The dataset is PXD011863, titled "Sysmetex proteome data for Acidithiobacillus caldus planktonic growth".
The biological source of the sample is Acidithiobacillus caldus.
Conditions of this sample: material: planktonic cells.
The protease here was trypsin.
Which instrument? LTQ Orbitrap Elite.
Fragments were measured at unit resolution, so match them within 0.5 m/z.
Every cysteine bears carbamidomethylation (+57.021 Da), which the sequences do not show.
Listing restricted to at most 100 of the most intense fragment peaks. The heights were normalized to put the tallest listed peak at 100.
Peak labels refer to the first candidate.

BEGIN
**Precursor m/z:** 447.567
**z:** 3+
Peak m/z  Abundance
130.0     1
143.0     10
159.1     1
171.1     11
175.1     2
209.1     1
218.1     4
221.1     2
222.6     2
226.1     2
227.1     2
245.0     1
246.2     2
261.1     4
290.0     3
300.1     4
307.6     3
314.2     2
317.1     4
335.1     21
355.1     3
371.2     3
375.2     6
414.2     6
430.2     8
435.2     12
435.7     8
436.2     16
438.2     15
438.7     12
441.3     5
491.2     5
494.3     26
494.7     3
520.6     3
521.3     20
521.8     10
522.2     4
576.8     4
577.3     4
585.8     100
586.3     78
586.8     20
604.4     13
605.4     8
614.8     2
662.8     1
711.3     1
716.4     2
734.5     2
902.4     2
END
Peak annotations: 143.0 is a2, 171.1 is b2, 218.1 is y2, 222.6 is y4(2+), 300.1 is b3, 371.2 is b4, 521.3 is y9(2+), 576.8 is y10-H2O(2+), 585.8 is y10(2+)
Best match: GLEAEHFIPEAK 90%
Chemical formula: C61H93N15O19 | Explained intensity: 33% | Bonds covered: 5 of 11 | Protein: Uncharacterized protein (BAE27_10640, A0A1E7YSI4) | Location: 89-100 | Protein's organism: Acidithiobacillus caldus | Neutral mass: 1339.679 Da | Residues the ladder does not order: G1-L2, E5-I8, P9-E10, A11-K12